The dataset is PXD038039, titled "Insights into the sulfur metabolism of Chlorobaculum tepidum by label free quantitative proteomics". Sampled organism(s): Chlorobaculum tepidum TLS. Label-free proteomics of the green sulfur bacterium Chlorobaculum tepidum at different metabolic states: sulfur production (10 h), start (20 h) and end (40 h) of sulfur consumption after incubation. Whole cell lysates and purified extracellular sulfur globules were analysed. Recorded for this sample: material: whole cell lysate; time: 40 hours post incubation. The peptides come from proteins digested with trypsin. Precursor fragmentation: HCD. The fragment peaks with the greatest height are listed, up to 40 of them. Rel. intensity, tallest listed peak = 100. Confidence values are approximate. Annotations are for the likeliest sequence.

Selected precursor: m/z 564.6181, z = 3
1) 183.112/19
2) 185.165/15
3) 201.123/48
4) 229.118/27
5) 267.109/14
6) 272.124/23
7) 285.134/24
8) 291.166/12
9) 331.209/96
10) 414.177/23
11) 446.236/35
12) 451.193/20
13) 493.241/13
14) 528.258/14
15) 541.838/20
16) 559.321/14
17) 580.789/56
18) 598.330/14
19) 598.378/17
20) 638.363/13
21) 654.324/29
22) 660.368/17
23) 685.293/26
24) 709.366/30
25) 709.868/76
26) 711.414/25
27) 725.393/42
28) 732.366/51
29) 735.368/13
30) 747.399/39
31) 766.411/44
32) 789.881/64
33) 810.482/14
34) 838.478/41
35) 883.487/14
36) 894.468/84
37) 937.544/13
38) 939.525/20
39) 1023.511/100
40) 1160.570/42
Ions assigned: y(3) (331.209); y(4) (446.236); y(5) (559.321); y(6) (660.368); y(7) (747.399); y(8) (894.468); y(9) (1023.511); y(10) (1160.570); y(10)++ (580.789); y(11)++ (654.324); y(13)++ (732.366); y(14)++ (789.881); b(2) (229.118); a(2) (201.123); int(HE) (267.109); int(DGV) (272.124); int(FH) (285.134); int(FHE) (414.177)
Peptide call: IDGVFHEFSTIDGVR (secure)
Calculated monoisotopic mass: 1690.8315 Da; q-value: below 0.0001; Measured neutral mass: 1690.832 Da
Probably mixed in: VKLENGLEVLAHVSGK, 3+, precursor 564.99. Ions: y(3) (291.166); y(6) (598.330); y(7) (711.414); y(8) (810.482); b(8) (883.487); y(9) (939.525)